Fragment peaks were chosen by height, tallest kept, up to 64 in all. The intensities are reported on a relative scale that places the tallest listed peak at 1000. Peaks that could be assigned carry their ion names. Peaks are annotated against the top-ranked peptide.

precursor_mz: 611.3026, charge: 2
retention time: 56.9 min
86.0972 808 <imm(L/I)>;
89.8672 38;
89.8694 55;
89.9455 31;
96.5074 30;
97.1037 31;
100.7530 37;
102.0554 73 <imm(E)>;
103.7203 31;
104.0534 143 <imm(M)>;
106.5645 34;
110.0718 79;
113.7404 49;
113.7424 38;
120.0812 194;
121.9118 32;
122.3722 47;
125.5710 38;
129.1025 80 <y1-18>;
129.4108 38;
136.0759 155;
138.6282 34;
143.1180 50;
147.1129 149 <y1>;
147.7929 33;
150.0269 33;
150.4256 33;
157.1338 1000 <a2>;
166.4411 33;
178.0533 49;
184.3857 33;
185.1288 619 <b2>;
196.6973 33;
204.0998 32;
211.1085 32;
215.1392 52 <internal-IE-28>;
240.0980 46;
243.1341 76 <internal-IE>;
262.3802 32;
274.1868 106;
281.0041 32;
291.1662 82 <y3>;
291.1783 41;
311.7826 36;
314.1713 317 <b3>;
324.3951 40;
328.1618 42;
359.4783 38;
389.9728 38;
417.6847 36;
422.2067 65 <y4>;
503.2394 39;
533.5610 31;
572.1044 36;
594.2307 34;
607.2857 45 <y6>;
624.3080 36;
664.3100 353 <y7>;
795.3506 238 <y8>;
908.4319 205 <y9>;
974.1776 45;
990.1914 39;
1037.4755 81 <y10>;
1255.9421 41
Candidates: {"AIELMGGQMGSK": "99%"}
PTMs: none | Theoretical neutral mass: 1220.5893 Da | Error: +1.1 ppm | Share of listed intensity explained: 67% | Bond coverage: 8 of 11 | Measured neutral mass: 1220.591 Da | Stretches of unproven order: A1-I2, G7-Q8, G10-S11

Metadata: The sample was digested using trypsin. Mass spectrometer used: Q Exactive.